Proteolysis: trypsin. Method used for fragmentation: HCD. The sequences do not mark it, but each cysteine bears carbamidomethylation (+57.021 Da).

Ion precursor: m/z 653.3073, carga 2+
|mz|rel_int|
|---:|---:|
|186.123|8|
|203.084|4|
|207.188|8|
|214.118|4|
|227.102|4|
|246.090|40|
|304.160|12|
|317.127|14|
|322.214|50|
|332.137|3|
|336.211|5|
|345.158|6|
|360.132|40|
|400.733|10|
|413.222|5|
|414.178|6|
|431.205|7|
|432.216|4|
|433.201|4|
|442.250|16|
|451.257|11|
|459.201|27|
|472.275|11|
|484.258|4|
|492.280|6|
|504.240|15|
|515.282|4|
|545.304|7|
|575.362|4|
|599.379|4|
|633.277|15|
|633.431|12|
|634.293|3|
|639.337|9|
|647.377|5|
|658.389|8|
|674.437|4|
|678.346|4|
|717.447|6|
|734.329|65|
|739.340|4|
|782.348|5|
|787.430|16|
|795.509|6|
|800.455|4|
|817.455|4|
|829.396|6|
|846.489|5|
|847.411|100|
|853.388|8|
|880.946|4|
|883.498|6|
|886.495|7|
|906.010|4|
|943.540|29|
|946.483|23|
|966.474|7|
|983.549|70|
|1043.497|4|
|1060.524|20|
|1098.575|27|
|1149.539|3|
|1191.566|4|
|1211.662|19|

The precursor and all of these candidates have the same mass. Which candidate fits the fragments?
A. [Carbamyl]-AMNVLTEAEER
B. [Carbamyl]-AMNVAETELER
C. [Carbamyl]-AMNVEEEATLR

Candidate A, [Carbamyl]-AMNVLTEAEER. In terms of matched b and y ions, the counts are 12 for A, 8 for B and 7 for C.

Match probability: 0.99
Peaks accounted for: 304.160 = y2; 433.201 = y3; 504.240 = y4; 633.277 = y5; 734.329 = y6; 847.411 = y7; 946.483 = y8; 1060.524 = y9; 1191.566 = y10; 246.090 = b2; 360.132 = b3; 459.201 = b4; 829.396 = y7-H2O; 1043.497 = y9-NH3; 332.137 = a3; 431.205 = a4; 186.123 = internal NV-CO; 214.118 = internal NV; 345.158 = internal MNV